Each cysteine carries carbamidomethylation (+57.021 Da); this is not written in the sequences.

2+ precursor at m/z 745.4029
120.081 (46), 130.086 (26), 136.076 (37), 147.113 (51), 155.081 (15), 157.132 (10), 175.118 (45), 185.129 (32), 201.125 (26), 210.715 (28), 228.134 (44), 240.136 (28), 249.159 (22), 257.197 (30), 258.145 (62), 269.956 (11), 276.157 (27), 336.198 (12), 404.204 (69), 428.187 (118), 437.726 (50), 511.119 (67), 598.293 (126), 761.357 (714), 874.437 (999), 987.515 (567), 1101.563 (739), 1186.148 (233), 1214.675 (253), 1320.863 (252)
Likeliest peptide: (+27.99)-RQDGIYIINLEK [0.85]; another sequence or form [0.15]
Mass error: -1.6 ppm | Matched intensity: 80% | Cleavages seen: 8 of 11 | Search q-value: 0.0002 | Species: Chlamydomonas reinhardtii | Measured neutral mass: 1488.791 Da | Residues whose order the peaks leave open: R1-D3, G4-I5
Fragment matches:
y1-NH3+: 130.086
immonium Y: 136.076
y1+: 147.113
internal-IN: 228.134
y2-H2O+: 258.145
y2+: 276.157
b3+: 428.187
b7++: 437.726
b5+: 598.293
b6+: 761.357
b7+: 874.437
b8+: 987.515
b9+: 1101.563
b10+: 1214.675

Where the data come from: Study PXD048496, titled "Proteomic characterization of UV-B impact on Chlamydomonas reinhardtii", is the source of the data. Source species: Chlamydomonas reinhardtii. Sample conditions: material: cells, membrane-enriched pellet; treatment: control (UV-B blocked); time: 16 h; medium: High Salt Medium. The peptides come from proteins digested with trypsin. The measurements were made on Q Exactive HF.